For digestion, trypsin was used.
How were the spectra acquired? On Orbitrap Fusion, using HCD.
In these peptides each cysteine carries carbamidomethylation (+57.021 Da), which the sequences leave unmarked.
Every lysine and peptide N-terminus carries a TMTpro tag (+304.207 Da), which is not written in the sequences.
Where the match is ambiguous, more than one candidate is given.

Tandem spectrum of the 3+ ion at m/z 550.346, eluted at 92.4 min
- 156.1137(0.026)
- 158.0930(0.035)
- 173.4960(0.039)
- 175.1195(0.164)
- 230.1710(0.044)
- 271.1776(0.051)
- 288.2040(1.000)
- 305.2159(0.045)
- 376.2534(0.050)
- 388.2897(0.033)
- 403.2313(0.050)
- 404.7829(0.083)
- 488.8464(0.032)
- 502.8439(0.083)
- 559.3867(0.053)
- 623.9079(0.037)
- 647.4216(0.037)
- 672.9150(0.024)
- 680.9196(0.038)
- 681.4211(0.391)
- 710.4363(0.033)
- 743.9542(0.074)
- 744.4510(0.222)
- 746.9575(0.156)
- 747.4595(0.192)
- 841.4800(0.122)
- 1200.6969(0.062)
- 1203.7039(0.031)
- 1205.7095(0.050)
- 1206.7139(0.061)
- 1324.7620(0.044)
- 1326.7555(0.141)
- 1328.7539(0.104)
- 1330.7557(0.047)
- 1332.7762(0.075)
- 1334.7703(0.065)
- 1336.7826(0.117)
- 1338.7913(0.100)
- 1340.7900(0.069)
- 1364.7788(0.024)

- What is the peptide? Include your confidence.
  AKPVLEDLR (near certain, 99%)

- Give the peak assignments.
  158.0930 y1-17 | 175.1195 y1 | 271.1776 y2-17 | 288.2040 y2 | 305.2159 cleaved tag | 376.2534 b1 | 403.2313 y3 | 404.7829 b2(2+) | 502.8439 b4(2+) | 559.3867 b5(2+) | 623.9079 b6(2+) | 681.4211 b7(2+) | 841.4800 y7

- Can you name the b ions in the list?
  b1, b2, b4, b5, b6 and b7.

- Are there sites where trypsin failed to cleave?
  Missed cleavages: none.